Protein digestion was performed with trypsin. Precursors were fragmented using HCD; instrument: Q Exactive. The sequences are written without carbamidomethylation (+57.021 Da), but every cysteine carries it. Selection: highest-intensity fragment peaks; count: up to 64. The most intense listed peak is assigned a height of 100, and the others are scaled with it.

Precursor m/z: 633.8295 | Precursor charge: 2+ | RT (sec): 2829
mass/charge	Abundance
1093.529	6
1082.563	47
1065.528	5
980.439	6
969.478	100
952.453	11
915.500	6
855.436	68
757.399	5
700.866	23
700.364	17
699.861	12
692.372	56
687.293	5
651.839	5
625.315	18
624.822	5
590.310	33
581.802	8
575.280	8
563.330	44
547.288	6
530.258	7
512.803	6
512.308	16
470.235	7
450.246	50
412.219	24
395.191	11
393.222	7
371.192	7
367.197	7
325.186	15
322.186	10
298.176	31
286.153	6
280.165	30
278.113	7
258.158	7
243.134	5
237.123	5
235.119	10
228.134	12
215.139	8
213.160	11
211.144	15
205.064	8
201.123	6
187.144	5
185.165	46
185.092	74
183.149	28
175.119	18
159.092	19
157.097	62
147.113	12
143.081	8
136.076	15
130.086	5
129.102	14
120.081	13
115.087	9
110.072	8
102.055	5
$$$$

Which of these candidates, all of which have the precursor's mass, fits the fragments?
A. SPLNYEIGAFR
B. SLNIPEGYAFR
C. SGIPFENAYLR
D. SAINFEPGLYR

Result: A, SPLNYEIGAFR. For the b and y ions, the match counts are 14 for A, 5 for B, 2 for C and 2 for D.

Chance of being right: 0.99
Ion assignments:
* 102.055 = imm E
* 120.081 = imm F
* 136.076 = imm Y
* 157.097 = a2
* 175.119 = y1
* 183.149 = internal PL-CO
* 185.092 = b2
* 211.144 = internal PL
* 215.139 = internal EI-CO
* 228.134 = internal LN
* 243.134 = internal EI
* 278.113 = internal NY
* 280.165 = b3-H2O
* 298.176 = b3
* 322.186 = y2
* 325.186 = internal PLN
* 371.192 = internal EIGA
* 393.222 = y3
* 395.191 = b4-NH3
* 412.219 = b4
* 450.246 = y4
* 547.288 = a5
* 563.330 = y5
* 575.280 = b5
* 581.802 = y10-NH3^2+
* 590.310 = y10^2+
* 624.822 = parent-H2O^2+
* 625.315 = parent-NH3^2+
* 687.293 = b6-NH3
* 692.372 = y6
* 855.436 = y7
* 952.453 = y8-NH3
* 969.478 = y8
* 1065.528 = y9-NH3
* 1082.563 = y9